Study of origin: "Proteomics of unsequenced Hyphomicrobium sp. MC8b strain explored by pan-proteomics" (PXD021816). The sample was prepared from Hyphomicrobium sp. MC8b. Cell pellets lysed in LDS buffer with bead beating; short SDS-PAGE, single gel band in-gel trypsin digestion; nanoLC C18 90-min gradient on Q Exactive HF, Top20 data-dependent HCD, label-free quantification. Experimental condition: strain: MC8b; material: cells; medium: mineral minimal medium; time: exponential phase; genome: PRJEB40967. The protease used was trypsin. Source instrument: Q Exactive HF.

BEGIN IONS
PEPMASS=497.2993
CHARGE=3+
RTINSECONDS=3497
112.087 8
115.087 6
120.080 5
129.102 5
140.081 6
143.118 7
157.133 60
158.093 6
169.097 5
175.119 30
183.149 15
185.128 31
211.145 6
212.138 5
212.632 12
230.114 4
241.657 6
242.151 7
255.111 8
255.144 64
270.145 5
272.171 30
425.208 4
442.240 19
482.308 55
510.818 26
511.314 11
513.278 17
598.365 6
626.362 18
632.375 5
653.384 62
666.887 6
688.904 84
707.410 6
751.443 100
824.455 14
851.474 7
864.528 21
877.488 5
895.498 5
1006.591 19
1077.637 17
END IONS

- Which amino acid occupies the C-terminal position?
  Arginine, R.

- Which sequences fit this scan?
  IAGLDRIPATPLPR [0.99]

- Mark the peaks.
  y1 +R 175.119
y2 +P 272.171
y4 +PL 482.308
y4++ 241.657
y7 +PAT 751.443
y8 +I 864.528
y9++ +R 510.818
y12++ +GLD 653.384
y13++ +A 688.904
b2 +IA 185.128
b3 +G 242.151
b6 +LDR 626.362
y1-NH3 158.093
y2-NH3 255.144
a2 157.133
a6 598.365
int. PA 169.097
int. IP-CO 183.149
int. IP 211.145
int. PAT 270.145
int. GLDR 442.240
Imm-R-NH3 112.087

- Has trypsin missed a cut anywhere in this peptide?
  1, namely after R6.

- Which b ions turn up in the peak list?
  b2, b3 and b6.

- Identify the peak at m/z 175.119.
  m/z 175.119 represents y1, namely the last residue (R), charge 1+.

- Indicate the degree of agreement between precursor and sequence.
  The theoretical value, m/z 497.2998, yields a relative error of -1.1 ppm.